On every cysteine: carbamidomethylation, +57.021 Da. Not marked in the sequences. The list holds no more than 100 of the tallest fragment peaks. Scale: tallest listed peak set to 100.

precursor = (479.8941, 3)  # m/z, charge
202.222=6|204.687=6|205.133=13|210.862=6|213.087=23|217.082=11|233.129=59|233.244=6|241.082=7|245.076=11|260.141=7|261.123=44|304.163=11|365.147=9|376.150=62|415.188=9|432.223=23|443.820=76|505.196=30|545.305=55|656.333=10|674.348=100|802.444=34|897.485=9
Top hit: [Delta:H(2)C(2)]-YADEMKEIQER 90%
Mass error: -0.1 ppm
Taxon: Homo sapiens
Neutral mass: 1436.660 Da
Residues the ladder does not order: Y1-A2, E10-R11
Fragment matches: 217.082 is internal DE-CO; 233.129 is a2; 245.076 is internal DE; 260.141 is internal MK; 261.123 is b2; 304.163 is y2; 376.150 is b3; 415.188 is y3-NH3; 432.223 is y3; 505.196 is b4; 545.305 is y4; 656.333 is y5-H2O; 674.348 is y5; 802.444 is y6

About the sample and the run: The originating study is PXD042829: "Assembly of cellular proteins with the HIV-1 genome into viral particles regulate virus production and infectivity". The origin of the sample is Homo sapiens. Proteolysis was carried out with trypsin. MS/MS acquired on Q Exactive. The software merged each recognised isotope cluster into one peak at charge 1.